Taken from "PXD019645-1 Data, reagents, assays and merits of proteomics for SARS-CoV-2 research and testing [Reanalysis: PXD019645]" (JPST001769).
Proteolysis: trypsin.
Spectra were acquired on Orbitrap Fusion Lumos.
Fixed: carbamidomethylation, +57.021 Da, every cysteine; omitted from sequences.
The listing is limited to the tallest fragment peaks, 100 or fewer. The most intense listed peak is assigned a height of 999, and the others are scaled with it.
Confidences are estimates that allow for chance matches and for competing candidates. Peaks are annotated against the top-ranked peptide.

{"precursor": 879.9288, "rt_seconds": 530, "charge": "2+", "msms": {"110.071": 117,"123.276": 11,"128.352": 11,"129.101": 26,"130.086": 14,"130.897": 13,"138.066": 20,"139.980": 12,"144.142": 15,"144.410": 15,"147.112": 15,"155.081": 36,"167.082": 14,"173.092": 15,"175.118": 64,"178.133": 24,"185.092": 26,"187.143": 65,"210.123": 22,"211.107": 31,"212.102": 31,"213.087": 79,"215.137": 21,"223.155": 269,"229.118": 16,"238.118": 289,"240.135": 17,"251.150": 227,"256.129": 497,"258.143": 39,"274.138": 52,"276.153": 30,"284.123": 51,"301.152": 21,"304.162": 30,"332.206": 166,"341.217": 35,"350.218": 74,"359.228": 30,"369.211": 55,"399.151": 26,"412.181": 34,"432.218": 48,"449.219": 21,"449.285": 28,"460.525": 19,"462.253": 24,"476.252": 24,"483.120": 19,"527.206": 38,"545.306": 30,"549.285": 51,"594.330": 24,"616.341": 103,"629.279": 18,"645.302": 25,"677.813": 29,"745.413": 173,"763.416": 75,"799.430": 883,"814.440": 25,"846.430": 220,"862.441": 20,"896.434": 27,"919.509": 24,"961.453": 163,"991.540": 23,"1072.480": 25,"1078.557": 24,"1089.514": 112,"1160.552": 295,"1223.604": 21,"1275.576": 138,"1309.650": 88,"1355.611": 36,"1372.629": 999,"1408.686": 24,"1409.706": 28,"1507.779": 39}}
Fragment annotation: 155.08 [b2-18], 173.09 [b2], 175.12 [y1], 185.09 [internal PD-28], 187.14 [internal TL-28], 213.09 [internal PD], 215.14 [internal TL], 256.13 [b3-18], 274.14 [b3], 284.12 [internal PDA], 304.16 [y2], 369.21 [b4-18], 412.18 [internal PDAQ], 432.22 [y3], 527.21 [internal PDAQD], 545.31 [y4], 616.34 [y5], 629.28 [y11-18^2+], 677.81 [y12-18^2+], 846.43 [y7], 961.45 [y8], 1072.48 [y9-17], 1089.51 [y9], 1160.55 [y10], 1275.58 [y11], 1355.61 [y12-17], 1372.63 [y12]
Proposed peptides:
  ATTLPDAQDTEALQER | firm
PTMs: none | Molecular formula: C72H119N21O30 | Calculated monoisotopic mass: 1757.8432 Da | Intensity explained: 50%